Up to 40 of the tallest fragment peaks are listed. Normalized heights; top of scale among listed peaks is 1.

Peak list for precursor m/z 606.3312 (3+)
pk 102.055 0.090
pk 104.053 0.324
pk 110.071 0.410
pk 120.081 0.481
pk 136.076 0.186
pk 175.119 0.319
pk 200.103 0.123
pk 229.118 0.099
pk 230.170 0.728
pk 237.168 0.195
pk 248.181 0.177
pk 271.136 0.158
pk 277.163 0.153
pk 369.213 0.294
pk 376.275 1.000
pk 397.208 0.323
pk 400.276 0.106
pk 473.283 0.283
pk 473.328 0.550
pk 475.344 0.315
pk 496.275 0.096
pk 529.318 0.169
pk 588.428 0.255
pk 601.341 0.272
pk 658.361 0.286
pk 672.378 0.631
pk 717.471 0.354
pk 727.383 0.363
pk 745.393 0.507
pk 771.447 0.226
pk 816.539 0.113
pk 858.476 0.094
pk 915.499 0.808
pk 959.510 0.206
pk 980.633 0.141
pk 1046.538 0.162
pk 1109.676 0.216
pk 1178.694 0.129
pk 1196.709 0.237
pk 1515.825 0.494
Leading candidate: (+229.16)-GLEESLGMVAQALNR
Confidence in the match: firm, 99%
Monoisotopic mass: 1815.9716 Da
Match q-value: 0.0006
Protein match: Esterase OVCA2 (OVCA2, Q8WZ82)
Residues: 94-108
Organism: Homo sapiens
Neutral mass: 1815.972 Da
Fragment matches:
102.055	immonium E
104.053	immonium M
175.119	y1+
230.170	intact tag
400.276	b2+
473.283	y4+
529.318	b3+
601.341	y5+
658.361	b4+
672.378	y6+
727.383	b5-H2O+
745.393	b5+
771.447	y7+
858.476	b6+
915.499	b7+
959.510	y9+
1046.538	b8+

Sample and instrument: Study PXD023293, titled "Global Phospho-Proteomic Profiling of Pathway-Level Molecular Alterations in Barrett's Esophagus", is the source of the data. The analysed material came from Homo sapiens. Sample conditions: material: esophageal biopsy; multiplexed: Barrett's esophagus, paired adjacent normal and non-Barrett's control biopsies. Proteins were subjected to digestion with trypsin. Instrument for these spectra: Q Exactive HF-X. Fragments with a clear isotope pattern were recalculated as singly charged ions.